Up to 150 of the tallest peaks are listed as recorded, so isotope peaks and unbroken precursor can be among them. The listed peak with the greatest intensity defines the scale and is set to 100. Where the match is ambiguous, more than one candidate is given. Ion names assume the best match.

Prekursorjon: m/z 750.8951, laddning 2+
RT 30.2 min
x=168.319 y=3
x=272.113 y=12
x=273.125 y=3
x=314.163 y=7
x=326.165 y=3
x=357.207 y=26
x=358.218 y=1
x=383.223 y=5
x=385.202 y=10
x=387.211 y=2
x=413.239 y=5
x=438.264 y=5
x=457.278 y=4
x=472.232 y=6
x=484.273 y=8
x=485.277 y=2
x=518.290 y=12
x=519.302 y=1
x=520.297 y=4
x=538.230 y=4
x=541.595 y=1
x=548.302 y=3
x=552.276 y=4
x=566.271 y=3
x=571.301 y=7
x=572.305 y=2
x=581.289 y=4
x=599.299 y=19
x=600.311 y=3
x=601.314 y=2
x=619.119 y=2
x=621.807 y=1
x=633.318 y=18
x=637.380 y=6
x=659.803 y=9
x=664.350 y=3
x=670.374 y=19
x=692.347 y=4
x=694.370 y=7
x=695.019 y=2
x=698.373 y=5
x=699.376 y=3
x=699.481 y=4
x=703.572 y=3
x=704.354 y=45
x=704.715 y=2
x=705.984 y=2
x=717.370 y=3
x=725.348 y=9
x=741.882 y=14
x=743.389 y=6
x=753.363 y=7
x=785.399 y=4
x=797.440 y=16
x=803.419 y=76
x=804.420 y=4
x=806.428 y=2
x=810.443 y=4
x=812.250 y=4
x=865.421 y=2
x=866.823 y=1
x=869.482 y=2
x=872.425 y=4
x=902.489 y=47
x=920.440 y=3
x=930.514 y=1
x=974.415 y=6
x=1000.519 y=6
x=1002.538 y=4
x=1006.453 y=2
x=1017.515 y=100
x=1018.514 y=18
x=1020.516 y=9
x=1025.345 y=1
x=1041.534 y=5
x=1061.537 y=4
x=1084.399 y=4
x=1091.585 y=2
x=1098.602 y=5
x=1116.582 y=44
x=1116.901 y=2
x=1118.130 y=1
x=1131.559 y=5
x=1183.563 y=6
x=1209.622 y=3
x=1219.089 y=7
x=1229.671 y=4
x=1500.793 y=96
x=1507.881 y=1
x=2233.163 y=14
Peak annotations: y10 = 1017.515, y8 = 803.419, y9 = 902.489, y7 = 704.354, y11 = 1116.582, y3-NH3 = 357.207, b6 = 599.299, a7 = 670.374, y6 = 633.318, y10 isotope = 1018.514, b8 = 797.440, precursor-H2O++ = 741.882, y5 = 518.290, b4 = 385.202, b5 = 484.273, a6 = 571.301, internal VDVV = 413.239, b7 = 698.373, y8 isotope = 804.420, b6-H2O = 581.289, y12 = 1229.671, b7 isotope = 699.376, b5 isotope = 485.277, a6 isotope = 572.305
Peptide call: VGDIVDVVADGSVQK
Assignment confidence: 99%
Competing matches: none close
Modified residues: none
Precursor mass error: -5.0 ppm
Matched intensity: 59%
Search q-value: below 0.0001
From protein: 60S ribosomal protein L21 (PDIGIT_LOCUS9054, A0A9W4UJD7)
Position in protein: 99-113
Protein's organism: Periconia digitata
Measured neutral mass: 1499.776 Da

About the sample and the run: organism=Periconia digitata. Recorded for this sample: strain: Y3 (CNCM I-4278); material: mycelium. Digestion: trypsin. Instrument | timsTOF Pro.